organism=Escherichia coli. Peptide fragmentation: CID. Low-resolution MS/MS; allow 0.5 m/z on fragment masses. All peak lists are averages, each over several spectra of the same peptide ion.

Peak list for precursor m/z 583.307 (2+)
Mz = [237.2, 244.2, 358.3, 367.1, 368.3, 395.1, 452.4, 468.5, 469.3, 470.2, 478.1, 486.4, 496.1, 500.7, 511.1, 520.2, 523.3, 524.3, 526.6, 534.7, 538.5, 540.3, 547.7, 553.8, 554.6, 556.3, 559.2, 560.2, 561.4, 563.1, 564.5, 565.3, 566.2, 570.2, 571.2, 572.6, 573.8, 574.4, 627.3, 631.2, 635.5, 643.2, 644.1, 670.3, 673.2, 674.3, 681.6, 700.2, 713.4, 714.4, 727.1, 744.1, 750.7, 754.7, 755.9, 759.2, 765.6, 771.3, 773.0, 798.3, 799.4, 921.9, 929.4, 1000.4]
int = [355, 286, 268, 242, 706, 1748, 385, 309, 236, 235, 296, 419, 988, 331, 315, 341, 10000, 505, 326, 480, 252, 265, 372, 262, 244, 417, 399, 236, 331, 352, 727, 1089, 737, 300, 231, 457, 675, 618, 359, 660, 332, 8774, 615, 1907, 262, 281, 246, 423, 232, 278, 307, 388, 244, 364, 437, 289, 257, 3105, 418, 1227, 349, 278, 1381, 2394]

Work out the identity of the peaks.
523.3 b6; 643.2 y6; 771.3 y8; 1000.4 b11; 670.3 b7; 395.1 b4; 929.4 b10; 798.3 b9; 496.1 y5; 644.1 y6 13C; 524.3 b6 13C; 799.4 b9 13C; 478.1 y5-H2O; 367.1 a4

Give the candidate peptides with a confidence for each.
LAPIGAFGAMAF - confident, 99%